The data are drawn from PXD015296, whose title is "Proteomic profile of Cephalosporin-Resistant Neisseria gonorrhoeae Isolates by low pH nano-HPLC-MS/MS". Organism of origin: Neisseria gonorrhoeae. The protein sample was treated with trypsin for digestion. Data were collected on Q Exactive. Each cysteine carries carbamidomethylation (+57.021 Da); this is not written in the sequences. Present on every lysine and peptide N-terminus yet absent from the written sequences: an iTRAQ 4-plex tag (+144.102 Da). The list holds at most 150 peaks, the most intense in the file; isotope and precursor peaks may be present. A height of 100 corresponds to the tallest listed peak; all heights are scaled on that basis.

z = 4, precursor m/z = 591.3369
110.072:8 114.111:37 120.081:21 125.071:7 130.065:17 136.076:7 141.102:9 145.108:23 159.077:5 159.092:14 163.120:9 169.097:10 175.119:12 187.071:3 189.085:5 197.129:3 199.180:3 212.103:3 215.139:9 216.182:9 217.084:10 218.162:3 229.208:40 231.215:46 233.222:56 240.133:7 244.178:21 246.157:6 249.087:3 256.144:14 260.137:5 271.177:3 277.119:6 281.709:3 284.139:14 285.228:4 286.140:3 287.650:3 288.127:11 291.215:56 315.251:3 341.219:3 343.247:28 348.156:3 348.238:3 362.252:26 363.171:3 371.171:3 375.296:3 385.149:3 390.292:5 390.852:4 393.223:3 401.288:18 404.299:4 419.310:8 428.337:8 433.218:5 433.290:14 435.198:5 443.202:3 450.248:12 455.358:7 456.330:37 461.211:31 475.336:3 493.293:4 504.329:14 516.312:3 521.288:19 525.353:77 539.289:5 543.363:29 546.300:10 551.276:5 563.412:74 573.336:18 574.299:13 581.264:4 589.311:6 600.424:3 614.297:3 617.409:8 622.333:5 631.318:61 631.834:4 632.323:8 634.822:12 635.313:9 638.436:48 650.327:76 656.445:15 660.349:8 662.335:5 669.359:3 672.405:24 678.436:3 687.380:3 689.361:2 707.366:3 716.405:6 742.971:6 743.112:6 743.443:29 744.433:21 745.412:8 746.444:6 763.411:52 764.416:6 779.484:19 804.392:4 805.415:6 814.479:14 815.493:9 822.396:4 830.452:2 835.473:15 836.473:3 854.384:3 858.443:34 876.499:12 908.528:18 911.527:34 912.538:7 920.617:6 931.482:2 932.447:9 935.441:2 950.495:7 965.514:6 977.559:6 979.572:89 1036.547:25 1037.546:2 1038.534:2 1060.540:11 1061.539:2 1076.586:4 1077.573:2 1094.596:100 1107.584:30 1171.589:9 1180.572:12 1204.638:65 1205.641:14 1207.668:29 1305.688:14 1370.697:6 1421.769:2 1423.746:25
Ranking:
1. VVLSLPWSEIN[Deamidated]AETDKK	confident, 98%
Mods: deamidation on N11 | Elemental formula: C99[13C]9H176N23[15N]3O32 | Matched intensity: 37% | Cleavages seen: 15 of 16 | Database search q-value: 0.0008 | Residues whose order the peaks leave open: S8-E9
Fragment annotation:
1094.596 → y7
979.572 → y6
525.353 → b4-H2O
563.412 → y2
291.215 → y1
638.436 → b5-H2O
114.111 → tag reporter
456.330 → b3
543.363 → b4
1207.668 → y8
343.247 → b2
1423.746 → y10
145.108 → whole tag
244.178 → b1
779.484 → y4
908.528 → y5
656.445 → b5
159.092 → immonium W
216.182 → a1
660.349 → y9-NH3 2+
428.337 → a3
805.415 → y11 2+
539.289 → y7-NH3 2+
1076.586 → y7-H2O
678.436 → y3
315.251 → a2
371.171 → internal-PWS
1077.573 → y7-NH3